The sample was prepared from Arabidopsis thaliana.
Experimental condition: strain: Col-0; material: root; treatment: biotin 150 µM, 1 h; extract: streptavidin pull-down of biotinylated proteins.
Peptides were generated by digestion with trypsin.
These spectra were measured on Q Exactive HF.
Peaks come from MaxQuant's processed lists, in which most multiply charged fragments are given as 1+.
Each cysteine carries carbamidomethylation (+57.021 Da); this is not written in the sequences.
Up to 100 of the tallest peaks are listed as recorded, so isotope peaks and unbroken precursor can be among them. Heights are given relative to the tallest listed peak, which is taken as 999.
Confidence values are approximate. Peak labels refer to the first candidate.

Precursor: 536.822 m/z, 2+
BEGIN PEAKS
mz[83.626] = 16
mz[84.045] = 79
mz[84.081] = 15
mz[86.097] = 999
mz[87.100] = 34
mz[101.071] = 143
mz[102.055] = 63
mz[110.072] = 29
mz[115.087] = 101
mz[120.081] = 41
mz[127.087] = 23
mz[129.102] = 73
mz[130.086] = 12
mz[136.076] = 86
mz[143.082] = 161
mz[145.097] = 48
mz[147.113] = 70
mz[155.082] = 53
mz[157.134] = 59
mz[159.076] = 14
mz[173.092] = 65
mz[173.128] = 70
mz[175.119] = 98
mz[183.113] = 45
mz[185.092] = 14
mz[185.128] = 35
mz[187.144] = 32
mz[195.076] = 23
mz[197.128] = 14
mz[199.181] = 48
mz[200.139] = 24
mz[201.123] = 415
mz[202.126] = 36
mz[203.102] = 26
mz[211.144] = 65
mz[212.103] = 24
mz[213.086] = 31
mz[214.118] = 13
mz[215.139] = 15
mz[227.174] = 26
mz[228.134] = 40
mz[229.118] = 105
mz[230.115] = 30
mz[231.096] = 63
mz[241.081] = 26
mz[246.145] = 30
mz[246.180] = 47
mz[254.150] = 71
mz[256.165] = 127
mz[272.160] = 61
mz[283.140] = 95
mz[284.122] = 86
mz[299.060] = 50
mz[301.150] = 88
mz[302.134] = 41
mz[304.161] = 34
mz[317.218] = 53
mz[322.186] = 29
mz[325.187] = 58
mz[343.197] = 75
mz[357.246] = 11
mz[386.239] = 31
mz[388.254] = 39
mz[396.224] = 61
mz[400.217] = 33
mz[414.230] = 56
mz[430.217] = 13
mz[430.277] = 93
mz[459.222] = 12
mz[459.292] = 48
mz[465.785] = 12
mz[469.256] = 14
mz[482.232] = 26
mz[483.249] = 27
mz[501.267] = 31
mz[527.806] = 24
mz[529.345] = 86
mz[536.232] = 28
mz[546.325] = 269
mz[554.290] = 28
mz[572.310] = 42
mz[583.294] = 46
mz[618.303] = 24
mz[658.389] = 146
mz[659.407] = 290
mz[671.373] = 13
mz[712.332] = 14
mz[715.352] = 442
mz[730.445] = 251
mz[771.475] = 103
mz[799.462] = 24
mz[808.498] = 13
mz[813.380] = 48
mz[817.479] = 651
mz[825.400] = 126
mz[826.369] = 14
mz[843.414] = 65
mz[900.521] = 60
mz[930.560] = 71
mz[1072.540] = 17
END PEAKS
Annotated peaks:
86.097,immonium L/I
817.479,y9+
201.123,int(IS)
659.407,y7+
546.325,y6+
730.445,y8+
143.082,b2+
256.165,b3+
115.087,a2+
301.150,int(SAAA)
343.197,b4+
129.102,y1-H2O+
254.150,int(AIS-H2O)
930.560,y10+
173.128,int(IS-CO)
147.113,y1+
272.160,int(AIS)
396.224,b5-H2O+
157.134,int(AI-CO)
325.187,b4-H2O+
414.230,b5+
317.218,y3+
459.292,y5+
246.180,y2+
183.113,int(IS-H2O)
388.254,y4+
202.126,int(IS) M+1
185.128,int(AI)
87.100,immonium L/I M+1
386.239,a5+
230.115,int(SAA)
212.103,int(SAA-H2O)
799.462,y9-H2O+
84.081,immonium K-NH3
159.076,int(SA)
214.118,int(AAA)
130.086,y1-NH3+
465.785,y10++
Leading candidate: AAISAISAAAVK (0.99)
Elemental formula: C47H85N13O15
Bond coverage: 10 of 11
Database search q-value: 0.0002
Stretches of unproven order: none